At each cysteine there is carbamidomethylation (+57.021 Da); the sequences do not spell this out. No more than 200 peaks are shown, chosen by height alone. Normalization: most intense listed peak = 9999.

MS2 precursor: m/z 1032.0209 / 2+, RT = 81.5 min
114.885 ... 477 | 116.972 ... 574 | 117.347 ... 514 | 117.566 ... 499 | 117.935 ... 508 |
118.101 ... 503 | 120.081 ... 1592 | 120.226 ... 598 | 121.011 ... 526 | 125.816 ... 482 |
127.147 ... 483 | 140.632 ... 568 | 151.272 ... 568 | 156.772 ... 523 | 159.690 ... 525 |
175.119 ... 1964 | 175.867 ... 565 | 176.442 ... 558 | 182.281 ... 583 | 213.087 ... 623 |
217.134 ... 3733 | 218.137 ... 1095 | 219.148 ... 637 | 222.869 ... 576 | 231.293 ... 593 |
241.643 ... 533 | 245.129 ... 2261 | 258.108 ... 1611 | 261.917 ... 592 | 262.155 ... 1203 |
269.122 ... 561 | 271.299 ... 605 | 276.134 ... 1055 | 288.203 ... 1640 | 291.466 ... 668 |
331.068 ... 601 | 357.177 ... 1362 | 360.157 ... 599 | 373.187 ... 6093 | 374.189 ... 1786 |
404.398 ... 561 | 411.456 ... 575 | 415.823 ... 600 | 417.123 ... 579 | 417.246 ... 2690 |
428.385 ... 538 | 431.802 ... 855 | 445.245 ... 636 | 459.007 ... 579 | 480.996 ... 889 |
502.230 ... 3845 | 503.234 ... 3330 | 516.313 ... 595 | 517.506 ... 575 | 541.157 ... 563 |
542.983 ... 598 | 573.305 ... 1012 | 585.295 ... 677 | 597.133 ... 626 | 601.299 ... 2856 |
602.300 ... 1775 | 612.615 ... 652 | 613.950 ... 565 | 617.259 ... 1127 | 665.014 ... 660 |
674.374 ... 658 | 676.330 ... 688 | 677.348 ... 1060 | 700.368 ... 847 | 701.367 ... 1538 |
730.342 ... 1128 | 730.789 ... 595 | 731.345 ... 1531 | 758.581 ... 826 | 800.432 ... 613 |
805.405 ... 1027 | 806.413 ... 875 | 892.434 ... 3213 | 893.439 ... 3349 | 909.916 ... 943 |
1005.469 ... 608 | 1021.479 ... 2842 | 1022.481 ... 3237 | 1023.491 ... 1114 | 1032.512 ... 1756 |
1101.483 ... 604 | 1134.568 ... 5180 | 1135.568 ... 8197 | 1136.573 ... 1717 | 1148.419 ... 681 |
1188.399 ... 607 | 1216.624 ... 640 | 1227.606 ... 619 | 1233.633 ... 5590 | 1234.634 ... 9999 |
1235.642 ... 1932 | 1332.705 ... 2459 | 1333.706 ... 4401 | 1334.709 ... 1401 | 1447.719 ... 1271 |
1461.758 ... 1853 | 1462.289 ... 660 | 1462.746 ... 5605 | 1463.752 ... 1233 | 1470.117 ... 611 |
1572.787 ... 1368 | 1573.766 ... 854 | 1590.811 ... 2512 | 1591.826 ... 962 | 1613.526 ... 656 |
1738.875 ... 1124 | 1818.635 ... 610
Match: LDPFQEVVLESSSVDELR selected as M+1 [90%]
Chemical formula: C90H144N22O33; Calculated monoisotopic mass: 2061.0266 Da; Intensity explained: 59%; Cleavages seen: 10 of 17; Organism: Homo sapiens; Neutral mass: 2062.027 Da (M+1 peak); Order not fixed by the main ion series: L1-Q5, S12-D15
Labelled peaks: 1234.63 (y11 iso1), 1135.57 (y10 iso1), 373.19 (int PFQ), 1233.63 (y11), 1134.57 (y10), 1333.71 (y12 iso1), 502.23 (int PFQE), 893.44 (y8 iso1), 503.23 (int PFQE iso1), 1022.48 (y9 iso1), 892.43 (y8), 601.30 (b5), 1021.48 (y9), 417.25 (y3), 1332.71 (y12), 175.12 (y1), 1235.64 (y11 iso2), 1461.76 (y13), 374.19 (int PFQ iso1), 602.30 (b5 iso1), 1136.57 (y10 iso2), 288.20 (y2), 120.08 (F immonium), 701.37 (y6-H2O iso1), 731.35 (b6 iso1), 1334.71 (y12 iso2), 1572.79 (y14-NH3), 357.18 (int QEV), 730.34 (b6), 1023.49 (y9 iso2), 805.41 (y7), 573.31 (a5), 806.41 (y7 iso1), 700.37 (y6-H2O), 360.16 (int DPF)

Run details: Material from Homo sapiens was analysed. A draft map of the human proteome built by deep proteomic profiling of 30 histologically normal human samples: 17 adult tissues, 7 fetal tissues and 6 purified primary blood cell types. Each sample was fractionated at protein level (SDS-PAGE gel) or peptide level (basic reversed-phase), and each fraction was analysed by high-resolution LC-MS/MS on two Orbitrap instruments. Recorded for this sample: clinical group: histologically normal; time: adult; material: natural killer cells; extract: SDS-PAGE gel protein fractionation; method: gel fractionation, LTQ Orbitrap Elite; fraction: 05. Protease for the digest: trypsin. Which fragmentation method? HCD.